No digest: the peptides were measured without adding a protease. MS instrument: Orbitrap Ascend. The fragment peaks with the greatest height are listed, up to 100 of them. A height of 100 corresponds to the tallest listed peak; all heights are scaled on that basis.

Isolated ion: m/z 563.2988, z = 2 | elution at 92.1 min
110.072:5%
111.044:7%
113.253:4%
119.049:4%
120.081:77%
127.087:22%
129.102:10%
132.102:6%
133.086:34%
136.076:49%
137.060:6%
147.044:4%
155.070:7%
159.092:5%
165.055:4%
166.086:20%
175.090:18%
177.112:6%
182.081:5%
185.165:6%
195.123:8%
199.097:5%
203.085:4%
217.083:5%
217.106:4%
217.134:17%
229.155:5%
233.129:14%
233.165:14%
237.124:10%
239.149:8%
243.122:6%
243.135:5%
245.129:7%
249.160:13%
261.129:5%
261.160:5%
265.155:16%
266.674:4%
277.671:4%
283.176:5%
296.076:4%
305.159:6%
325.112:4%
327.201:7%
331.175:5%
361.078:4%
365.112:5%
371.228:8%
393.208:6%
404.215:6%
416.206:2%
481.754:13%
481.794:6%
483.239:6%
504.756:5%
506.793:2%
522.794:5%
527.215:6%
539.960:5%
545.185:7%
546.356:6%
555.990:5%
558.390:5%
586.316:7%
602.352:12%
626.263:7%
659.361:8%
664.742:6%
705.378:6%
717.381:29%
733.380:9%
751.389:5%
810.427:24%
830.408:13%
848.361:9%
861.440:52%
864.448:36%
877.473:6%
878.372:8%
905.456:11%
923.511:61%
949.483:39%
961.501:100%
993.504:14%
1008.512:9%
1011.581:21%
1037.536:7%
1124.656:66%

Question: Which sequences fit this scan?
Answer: AMINRFQFV
Match confidence: very high, 99%

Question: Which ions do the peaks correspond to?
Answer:
265.16	y2
393.21	y3
810.43	y6
923.51	y7
203.09	b2
586.32	b5
733.38	b6
861.44	b7
1008.51	b8
504.76	b8²⁺
175.09	a2
120.08	imm(F)

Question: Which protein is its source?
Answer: Elongator complex protein 2 (ELP2, Q6IA86), residues 445 to 453.

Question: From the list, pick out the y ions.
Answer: y2, y3, y6 and y7.

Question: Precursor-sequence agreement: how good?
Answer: The mass error is +2.6 ppm, as the calculated m/z is 563.2973.